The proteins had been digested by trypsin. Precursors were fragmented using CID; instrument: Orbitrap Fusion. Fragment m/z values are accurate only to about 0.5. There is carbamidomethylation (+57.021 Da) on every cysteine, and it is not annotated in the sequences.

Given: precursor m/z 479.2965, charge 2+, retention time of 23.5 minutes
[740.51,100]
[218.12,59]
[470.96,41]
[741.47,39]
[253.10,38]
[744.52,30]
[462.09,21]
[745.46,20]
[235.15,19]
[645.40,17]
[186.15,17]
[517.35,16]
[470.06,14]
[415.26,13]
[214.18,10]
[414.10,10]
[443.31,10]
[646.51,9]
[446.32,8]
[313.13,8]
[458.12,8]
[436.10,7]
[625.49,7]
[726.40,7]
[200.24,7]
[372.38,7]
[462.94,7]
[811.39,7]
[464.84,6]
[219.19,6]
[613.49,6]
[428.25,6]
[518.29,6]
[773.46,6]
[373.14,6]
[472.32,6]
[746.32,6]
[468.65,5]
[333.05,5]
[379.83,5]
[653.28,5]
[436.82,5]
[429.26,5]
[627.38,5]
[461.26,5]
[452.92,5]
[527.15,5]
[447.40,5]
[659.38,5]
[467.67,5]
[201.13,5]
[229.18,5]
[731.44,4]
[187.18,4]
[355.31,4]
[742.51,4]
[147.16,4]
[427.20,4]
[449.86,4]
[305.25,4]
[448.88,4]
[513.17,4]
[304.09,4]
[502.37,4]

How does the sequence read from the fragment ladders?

Converting the precursor at m/z 479.2965 (2+) to neutral mass gives 956.578 Da.

Start at 19.018 (water plus a proton) and follow the y series from the C-terminus:
y1 147.16: +128.14 = K/Q
y2 218.12: +70.96 = A
y4 446.32: +228.20 = a gap that may be D + L/I, or E + V, or M + P, or N + N (this step gives no order)
y5 517.35: +71.03 = A
y6 645.40: +128.05 = K/Q
y7 744.52: +99.12 = V
Gap from the last y ion to MH+: 213.07 = a gap that may be G + R, or N + V (this step gives no order)

b ladder, read from the N-terminal end, beginning with a proton (1.007):
b2 214.18: +213.17 = a gap that may be G + R, or N + V (this step gives no order)
b3 313.13: +98.95 = V
b(n) 625.49: +312.36 = a gap consistent with R + R
b(n) 740.51: +115.02 = D
From the last b ion to the whole peptide (MH+, less water): 199.07 = a gap that may be A + K/Q (this step gives no order)

Between the cleavages of b 625.49 and y 446.32, by the precursor mass: 113.22 = L/I

These singly charged ions give only part of the sequence: {213.17}V(K/Q)ALDA(K/Q). Each L may be isoleucine.

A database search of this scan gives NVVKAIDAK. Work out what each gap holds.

NV accounts for the 213.17 gap (calc. 213.111).
Its calculated mass is 956.565 Da, and the precursor gives 956.578.

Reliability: 99%
Labelled peaks: 147.16 [y1]; 186.15 [a2]; 200.24 [y2-H2O]; 214.18 [b2]; 218.12 [y2]; 313.13 [b3]; 428.25 [y4-H2O]; 446.32 [y4]; 517.35 [y5]; 518.29 [y5 M+1]; 625.49 [b6]; 627.38 [y6-H2O]; 645.40 [y6]; 646.51 [y6 M+1]; 740.51 [b7]; 741.47 [b7 M+1]; 744.52 [y7]